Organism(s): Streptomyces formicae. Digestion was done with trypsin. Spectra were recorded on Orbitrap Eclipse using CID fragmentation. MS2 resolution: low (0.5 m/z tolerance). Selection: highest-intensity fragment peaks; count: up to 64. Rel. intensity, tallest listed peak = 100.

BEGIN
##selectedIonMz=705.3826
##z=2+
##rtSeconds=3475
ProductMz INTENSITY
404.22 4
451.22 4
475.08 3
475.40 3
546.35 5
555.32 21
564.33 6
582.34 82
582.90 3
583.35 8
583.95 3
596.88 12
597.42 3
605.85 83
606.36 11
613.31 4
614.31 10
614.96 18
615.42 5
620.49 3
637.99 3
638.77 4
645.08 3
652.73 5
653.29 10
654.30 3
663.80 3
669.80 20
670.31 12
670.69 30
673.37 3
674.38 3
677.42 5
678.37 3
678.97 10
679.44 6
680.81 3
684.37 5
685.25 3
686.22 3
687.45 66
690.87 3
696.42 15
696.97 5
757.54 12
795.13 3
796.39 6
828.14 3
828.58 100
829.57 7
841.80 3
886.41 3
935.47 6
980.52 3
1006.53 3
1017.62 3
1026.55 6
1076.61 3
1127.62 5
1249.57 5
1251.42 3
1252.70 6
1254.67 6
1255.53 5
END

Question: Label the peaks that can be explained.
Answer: 828.58 (b(6)) | 582.34 (y(5)) | 696.42 (precursor-H2O++) | 757.54 (b(5)) | 653.29 (y(6)) | 829.57 (b(6) isotope) | 935.47 (y(9)) | 564.33 (y(5)-H2O) | 1026.55 (b(8)) | 1127.62 (b(9)) | 404.22 (b(1)) | 1006.53 (y(10)) | 475.40 (b(2)) | 654.30 (y(6) isotope)

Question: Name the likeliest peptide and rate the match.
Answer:
* (tmtpro)-VAPNAAPTTTY, high, 99%

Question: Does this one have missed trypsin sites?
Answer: No missed cleavages.

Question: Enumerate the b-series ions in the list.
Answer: b1, b2, b5, b6, b8 and b9.

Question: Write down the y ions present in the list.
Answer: y5, y6, y9 and y10.